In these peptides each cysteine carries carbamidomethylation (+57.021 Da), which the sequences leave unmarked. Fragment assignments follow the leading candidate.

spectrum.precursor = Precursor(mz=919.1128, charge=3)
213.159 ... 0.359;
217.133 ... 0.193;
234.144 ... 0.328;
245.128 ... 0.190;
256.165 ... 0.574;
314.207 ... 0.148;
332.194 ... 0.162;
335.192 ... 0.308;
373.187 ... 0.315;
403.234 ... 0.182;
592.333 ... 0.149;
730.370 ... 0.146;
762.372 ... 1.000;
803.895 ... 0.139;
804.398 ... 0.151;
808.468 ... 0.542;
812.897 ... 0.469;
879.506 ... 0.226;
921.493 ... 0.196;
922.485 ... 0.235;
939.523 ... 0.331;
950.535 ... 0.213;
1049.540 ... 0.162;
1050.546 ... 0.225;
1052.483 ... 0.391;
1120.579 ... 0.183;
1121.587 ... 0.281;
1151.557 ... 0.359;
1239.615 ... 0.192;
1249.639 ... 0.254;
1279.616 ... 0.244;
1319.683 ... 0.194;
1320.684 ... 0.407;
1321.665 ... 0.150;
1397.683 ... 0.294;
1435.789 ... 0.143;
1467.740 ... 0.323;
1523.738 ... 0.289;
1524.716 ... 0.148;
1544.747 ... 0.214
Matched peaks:
* 808.468 = y7
* 879.506 = y8 +A
* 950.535 = y9 +A
* 1239.615 = y11 +CE
* 1397.683 = y13 +SA
* 1544.747 = y14 +F
Matches:
1. SVTSGSDLYSTLFSACEAAPNLTVHK: toss-up
Likely co-fragmented peptide: VLTPFQVDDAVM(+15.99)AVTSK, charge 2, m/z 918.97; its peaks: b2 213.159, y2 234.144, b3 314.207, y3 335.192, y11 1151.557, y12 1279.616, y14 1523.738

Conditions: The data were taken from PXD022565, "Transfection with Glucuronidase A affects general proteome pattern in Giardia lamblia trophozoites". Organism(s): Giardia duodenalis assemblage B. Proteins were proteolysed with trypsin. Acquired on Q Exactive HF with HCD.